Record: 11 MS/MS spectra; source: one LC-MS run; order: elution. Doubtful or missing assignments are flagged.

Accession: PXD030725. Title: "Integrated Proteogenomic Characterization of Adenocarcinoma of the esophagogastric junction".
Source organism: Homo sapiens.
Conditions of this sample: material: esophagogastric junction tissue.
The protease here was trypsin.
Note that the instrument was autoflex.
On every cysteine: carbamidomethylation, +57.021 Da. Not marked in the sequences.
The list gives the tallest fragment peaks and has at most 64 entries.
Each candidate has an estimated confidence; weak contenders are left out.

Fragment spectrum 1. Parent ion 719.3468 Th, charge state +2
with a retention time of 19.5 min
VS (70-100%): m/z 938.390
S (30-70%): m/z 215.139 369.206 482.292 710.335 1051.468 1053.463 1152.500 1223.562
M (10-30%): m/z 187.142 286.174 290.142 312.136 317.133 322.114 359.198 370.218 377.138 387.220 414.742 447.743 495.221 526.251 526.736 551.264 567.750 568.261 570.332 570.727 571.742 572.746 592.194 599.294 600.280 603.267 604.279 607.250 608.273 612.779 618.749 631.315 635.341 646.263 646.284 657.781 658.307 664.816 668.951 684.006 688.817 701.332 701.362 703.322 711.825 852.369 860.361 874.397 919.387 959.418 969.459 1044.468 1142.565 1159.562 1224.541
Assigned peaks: 938.390 -> y8+, 1051.468 -> y9+, 482.292 -> b5-H2O+, 369.206 -> b4-H2O+, 710.335 -> p-H2O++, 1152.500 -> y10+, 215.139 -> b2+, 1223.562 -> y11+, 187.142 -> a2+, 1159.562 -> y11-CH4SO+, 286.174 -> b3+, 567.750 -> y10-H2O++, 387.220 -> b4+, 568.261 -> y10-NH3++, 603.267 -> y11-H2O++, 608.273 -> y5+
Plausible peptides:
1. TLATLSENNM[Oxidation]EAK, 90%
Calculated monoisotopic mass: 1436.6817 Da
Cleavages seen: 5 of 12
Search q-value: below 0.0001
Organism: Homo sapiens
Order taken from the database: T1-L2, S6-N8, N9-K13

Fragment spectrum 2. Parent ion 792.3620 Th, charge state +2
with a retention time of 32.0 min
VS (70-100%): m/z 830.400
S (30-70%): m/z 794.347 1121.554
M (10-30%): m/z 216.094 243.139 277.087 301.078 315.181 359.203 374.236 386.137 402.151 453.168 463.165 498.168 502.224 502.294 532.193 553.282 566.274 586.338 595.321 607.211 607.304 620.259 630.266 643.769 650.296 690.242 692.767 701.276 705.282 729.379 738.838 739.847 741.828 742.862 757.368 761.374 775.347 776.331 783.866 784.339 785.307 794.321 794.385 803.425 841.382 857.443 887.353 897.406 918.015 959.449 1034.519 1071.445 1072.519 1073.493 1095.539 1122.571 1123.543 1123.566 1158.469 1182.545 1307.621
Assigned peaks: 1121.554 -> y10+, 277.087 -> b2+, 463.165 -> b3+, 1034.519 -> y9+, 502.294 -> y4+, 607.211 -> b5+, 1307.621 -> y11+, 374.236 -> y3+
Plausible peptides:
1. M[Oxidation]EWSGICTTQQVK, 90%
Calculated monoisotopic mass: 1582.7120 Da
Cleavages seen: 6 of 12
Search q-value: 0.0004
Organism: Homo sapiens
Order taken from the database: M1-E2, I6-T9, Q11-K13

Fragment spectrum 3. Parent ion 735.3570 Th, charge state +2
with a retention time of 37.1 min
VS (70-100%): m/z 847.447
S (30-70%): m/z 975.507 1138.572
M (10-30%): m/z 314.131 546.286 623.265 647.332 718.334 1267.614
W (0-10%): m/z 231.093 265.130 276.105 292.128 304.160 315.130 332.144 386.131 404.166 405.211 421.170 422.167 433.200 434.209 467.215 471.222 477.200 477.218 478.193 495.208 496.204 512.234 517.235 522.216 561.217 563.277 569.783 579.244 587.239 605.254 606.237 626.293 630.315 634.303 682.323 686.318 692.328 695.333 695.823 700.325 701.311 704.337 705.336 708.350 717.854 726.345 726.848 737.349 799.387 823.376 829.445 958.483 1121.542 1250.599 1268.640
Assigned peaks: 847.447 -> y7+, 975.507 -> y8+, 1138.572 -> y9+, 647.332 -> y5+, 623.265 -> b5+, 314.131 -> b3-H2O+, 1267.614 -> y10+, 546.286 -> y4+, 718.334 -> b6-H2O+, 726.848 -> p-NH3++, 433.200 -> y3+, 958.483 -> y8-NH3+, 304.160 -> y2+, 421.170 -> int. EYQ, 495.208 -> b4+, 332.144 -> b3+, 726.345 -> p-H2O++, 606.237 -> b5-NH3+, 605.254 -> b5-H2O+, 477.200 -> b4-H2O+, 522.216 -> int. TEYQ, 1250.599 -> y10-NH3+, 467.215 -> a4+, 405.211 -> int. YQL, 292.128 -> int. YQ, 829.445 -> y7-H2O+, 630.315 -> y5-NH3+, 634.303 -> y10++, 823.376 -> b7+, 1121.542 -> y9-NH3+, 569.783 -> y9++
Plausible peptides:
1. TTEYQLSTLEER, 99%
Calculated monoisotopic mass: 1468.7046 Da
Cleavages seen: 8 of 11
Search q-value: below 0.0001
Organism: Homo sapiens
Order taken from the database: L6-S7, E11-R12

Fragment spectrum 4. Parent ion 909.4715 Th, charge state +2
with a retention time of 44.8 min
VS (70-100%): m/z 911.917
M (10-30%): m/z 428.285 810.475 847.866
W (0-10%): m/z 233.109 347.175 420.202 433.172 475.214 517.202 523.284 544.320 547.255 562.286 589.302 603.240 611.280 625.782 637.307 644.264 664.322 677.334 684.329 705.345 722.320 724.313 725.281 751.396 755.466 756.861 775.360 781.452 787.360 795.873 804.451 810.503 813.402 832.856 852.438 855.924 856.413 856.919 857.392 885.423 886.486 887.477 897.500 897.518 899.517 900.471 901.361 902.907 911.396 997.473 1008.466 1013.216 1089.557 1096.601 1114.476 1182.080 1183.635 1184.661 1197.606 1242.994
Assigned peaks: 810.475 -> y8+, 1183.635 -> y12+, 1096.601 -> y11+, 775.360 -> b8-H2O+, 900.471 -> p-H2O++, 897.518 -> y9+, 1008.466 -> b10+, 722.320 -> b7+
Plausible peptides:
1. EYAASISAQSPPGTAVLR, 60%
2. something else, 40%

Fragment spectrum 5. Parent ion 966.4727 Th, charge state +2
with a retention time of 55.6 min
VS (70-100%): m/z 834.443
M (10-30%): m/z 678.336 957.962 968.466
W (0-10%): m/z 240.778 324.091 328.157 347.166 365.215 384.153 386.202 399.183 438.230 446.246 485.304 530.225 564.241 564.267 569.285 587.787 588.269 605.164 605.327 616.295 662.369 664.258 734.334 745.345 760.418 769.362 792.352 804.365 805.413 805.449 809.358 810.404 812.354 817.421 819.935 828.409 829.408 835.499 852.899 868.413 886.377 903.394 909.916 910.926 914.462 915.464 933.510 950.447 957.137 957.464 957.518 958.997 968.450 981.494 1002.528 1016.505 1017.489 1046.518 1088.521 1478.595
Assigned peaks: 957.962 -> p-NH3++, 1016.505 -> y8+, 957.464 -> p-H2O++, 828.409 -> y14++, 909.916 -> y15++, 903.394 -> y7+, 886.377 -> y7-NH3+
Plausible peptides:
1. IYWDGPLALCNDRPNK, 90%
Calculated monoisotopic mass: 1930.9360 Da
Cleavages seen: 4 of 15
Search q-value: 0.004
Organism: Homo sapiens
Order taken from the database: W3-A8, C10-K16

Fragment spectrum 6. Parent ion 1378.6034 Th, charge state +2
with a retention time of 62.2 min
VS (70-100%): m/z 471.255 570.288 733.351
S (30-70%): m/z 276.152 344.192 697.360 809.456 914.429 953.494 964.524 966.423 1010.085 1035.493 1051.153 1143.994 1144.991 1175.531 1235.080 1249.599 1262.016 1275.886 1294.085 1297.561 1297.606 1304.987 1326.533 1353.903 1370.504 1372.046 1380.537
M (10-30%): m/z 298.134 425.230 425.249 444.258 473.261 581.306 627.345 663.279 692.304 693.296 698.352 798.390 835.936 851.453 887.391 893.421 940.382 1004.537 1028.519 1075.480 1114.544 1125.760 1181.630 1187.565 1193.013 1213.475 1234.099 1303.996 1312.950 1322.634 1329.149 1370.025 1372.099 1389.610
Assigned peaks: 570.288 -> y4+, 471.255 -> b5+, 733.351 -> y5+, 1297.606 -> b13-NH3+, 276.152 -> y2+, 1035.493 -> y8+, 697.360 -> b7+, 1193.013 -> y20++
Plausible peptides:
1. GNTVVPESEISNSYEDQSSYFFEK, 90%
Calculated monoisotopic mass: 2755.2137 Da
Cleavages seen: 7 of 23
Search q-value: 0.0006
Organism: Homo sapiens
Order taken from the database: G1-V4, P6-E7, S8-D16, Q17-S19, E23-K24

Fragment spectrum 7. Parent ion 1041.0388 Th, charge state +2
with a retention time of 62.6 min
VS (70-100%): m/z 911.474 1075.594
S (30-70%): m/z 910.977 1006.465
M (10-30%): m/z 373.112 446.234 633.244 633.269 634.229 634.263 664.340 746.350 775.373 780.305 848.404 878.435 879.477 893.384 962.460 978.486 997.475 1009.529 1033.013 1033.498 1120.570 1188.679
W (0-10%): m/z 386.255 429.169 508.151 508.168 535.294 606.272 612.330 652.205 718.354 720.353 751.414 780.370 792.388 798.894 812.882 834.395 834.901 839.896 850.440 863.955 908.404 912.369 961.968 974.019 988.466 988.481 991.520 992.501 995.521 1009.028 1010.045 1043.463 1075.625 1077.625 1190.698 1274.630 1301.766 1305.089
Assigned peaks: 1075.594 -> y9+, 910.977 -> y15++, 1006.465 -> b8+, 893.384 -> b7+, 746.350 -> int. PCDFLI, 1188.679 -> y10+, 633.269 -> int. PCDFL, 780.305 -> b6+, 633.244 -> b5+, 879.477 -> y7+, 751.414 -> y6+, 1301.766 -> y11+, 1009.028 -> p-CH4SO++, 839.896 -> b14-H2O++, 988.466 -> b8-H2O+
Plausible peptides:
1. M[Oxidation]IPCDFLIPVQTQHPIR, 90%
Calculated monoisotopic mass: 2080.0598 Da
Cleavages seen: 7 of 16
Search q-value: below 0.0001
Organism: Homo sapiens
Order taken from the database: M1-I2, P3-D5, P9-V10, T12-R17

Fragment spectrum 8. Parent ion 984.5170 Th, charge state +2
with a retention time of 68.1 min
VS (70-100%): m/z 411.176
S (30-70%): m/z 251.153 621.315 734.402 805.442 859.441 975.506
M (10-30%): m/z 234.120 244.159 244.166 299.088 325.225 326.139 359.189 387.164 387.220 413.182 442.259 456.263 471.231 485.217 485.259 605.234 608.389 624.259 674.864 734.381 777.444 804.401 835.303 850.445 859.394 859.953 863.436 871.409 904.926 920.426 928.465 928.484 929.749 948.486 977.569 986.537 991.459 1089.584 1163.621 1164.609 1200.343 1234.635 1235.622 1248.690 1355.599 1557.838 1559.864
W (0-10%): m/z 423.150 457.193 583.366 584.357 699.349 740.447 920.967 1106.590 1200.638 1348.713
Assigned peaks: 411.176 -> b3+, 734.402 -> b6+, 859.441 -> y16++, 251.153 -> b2+, 621.315 -> b5+, 805.442 -> b7+, 975.506 -> p-H2O++, 948.486 -> y8+, 1234.635 -> y12+, 359.189 -> y3+, 244.166 -> y2+, 777.444 -> a7+, 850.445 -> y16-H2O++, 1557.838 -> y15+, 1106.590 -> y10+, 457.193 -> y4-NH3+
Plausible peptides:
1. IHCPLLAGSALITFDDPK, 99%
Calculated monoisotopic mass: 1967.0186 Da
Cleavages seen: 9 of 17
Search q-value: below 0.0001
Organism: Homo sapiens
Order taken from the database: I1-H2, P4-L5, S9-A10, L11-D15, P17-K18

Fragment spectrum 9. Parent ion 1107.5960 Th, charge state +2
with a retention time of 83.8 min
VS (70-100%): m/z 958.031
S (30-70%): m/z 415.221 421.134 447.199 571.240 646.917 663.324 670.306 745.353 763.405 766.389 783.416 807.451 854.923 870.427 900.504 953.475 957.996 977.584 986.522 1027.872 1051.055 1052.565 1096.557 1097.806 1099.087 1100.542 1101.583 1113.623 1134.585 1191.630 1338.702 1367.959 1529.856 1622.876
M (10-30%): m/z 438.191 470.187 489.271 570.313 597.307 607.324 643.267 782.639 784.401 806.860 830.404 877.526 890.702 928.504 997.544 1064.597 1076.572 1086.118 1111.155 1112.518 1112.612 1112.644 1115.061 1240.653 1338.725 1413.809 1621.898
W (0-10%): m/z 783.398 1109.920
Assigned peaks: 958.031 -> y18++, 1099.087 -> p-NH3++, 807.451 -> y15++, 870.427 -> b8-H2O+, 900.504 -> y17++, 1051.055 -> y19++, 1338.702 -> b12+, 763.405 -> y7+, 670.306 -> b6-H2O+, 1413.809 -> y13+, 1621.898 -> b15+, 1112.612 -> y10+, 783.398 -> b7-H2O+
Plausible peptides:
1. IWDSVSLSTLHVLGLGVFDR, 90%
Calculated monoisotopic mass: 2213.1845 Da
Cleavages seen: 9 of 19
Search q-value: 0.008
Organism: Homo sapiens
Order taken from the database: S4-V5, S6-L7, S8-L10, H11-V12, G14-L15, G16-R20

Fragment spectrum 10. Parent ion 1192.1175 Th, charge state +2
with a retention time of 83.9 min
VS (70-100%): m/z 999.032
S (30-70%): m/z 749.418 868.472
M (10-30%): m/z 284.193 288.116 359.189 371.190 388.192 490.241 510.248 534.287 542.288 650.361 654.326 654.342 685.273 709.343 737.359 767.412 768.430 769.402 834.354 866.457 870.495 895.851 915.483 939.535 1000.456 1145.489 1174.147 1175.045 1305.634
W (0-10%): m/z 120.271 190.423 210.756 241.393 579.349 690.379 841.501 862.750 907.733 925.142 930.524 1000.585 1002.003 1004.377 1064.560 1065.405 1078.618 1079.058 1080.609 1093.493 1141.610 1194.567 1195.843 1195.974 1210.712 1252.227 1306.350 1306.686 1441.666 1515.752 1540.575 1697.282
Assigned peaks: 999.032 -> y18++, 868.472 -> b9+, 749.418 -> b8-H2O+, 1305.634 -> y11+, 284.193 -> int. GLL, 288.116 -> b3+, 767.412 -> b8+, 654.342 -> b7+, 709.343 -> y5+, 1515.752 -> y13+, 579.349 -> int. PGLLTP, 1078.618 -> b11+
Plausible peptides:
1. ETGVPGLLTPLPDLDGVYELER, 90%
Calculated monoisotopic mass: 2382.2319 Da
Cleavages seen: 7 of 21
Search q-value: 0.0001
Organism: Homo sapiens
Order taken from the database: E1-G3, P5-L7, P10-L11, P12-V17, Y18-R22

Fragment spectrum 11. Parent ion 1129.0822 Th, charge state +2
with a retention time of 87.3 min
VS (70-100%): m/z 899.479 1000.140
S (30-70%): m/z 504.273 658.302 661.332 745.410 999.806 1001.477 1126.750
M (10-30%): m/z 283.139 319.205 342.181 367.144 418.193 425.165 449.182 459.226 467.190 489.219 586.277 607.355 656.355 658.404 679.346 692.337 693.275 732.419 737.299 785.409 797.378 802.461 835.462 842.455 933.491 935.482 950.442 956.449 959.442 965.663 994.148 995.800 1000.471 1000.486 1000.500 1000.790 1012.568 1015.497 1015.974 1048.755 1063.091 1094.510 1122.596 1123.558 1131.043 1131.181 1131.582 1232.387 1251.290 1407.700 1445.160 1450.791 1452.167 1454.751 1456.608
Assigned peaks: 661.332 -> b6-H2O+, 504.273 -> y4+, 745.410 -> y6+, 449.182 -> b4-H2O+, 679.346 -> b6+, 467.190 -> b4+
Plausible peptides:
1. AYMTVLQSIENYVQIDITR, 60%
2. TVGGILDFYMFLGPTPEVATK picked at isotope +1, 15%
3. something else, 25%
Different peptides fit this precursor.